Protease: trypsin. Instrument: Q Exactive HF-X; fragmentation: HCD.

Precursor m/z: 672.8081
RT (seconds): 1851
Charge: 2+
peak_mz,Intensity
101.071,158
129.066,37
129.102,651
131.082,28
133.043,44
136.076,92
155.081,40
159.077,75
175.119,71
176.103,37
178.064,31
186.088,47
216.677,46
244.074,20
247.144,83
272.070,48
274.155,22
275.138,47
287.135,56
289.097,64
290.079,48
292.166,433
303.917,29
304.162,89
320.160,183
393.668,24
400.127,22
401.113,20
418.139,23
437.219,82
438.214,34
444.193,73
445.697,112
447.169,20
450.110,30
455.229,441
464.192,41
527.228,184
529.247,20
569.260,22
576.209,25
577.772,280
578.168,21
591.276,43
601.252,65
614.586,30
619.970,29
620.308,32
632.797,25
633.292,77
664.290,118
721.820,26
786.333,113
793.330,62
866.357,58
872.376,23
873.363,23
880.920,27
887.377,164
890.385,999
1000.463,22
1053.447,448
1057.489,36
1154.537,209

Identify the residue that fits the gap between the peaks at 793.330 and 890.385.
The interval measures 97.055 and matches proline (P), residue mass 97.053.

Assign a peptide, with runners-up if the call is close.
YKYPEGSSEER (0.99)

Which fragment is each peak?
imm Y at 136.076, y1 at 175.119, b2-H2O at 274.155, b2-NH3 at 275.138, y2-NH3 at 287.135, b2 at 292.166, y2 at 304.162, b3-H2O at 437.219, y8++ at 445.697, b3 at 455.229, y9++ at 527.228, y10++ at 591.276, y6 at 664.290, y7 at 793.330, y8-H2O at 872.376, y8-NH3 at 873.363, y8 at 890.385, y9 at 1053.447
Another precursor seems to contribute: TGQC(cam)EC(cam)QPGITGQHC(cam)ER, charge 3, m/z 673.28; its peaks: b2 at 159.077, b4 at 447.169, y3 at 464.192, b5 at 576.209, y4 at 601.252, y6 at 786.333, y7 at 887.377, y8 at 1000.463, y9 at 1057.489, y10 at 1154.537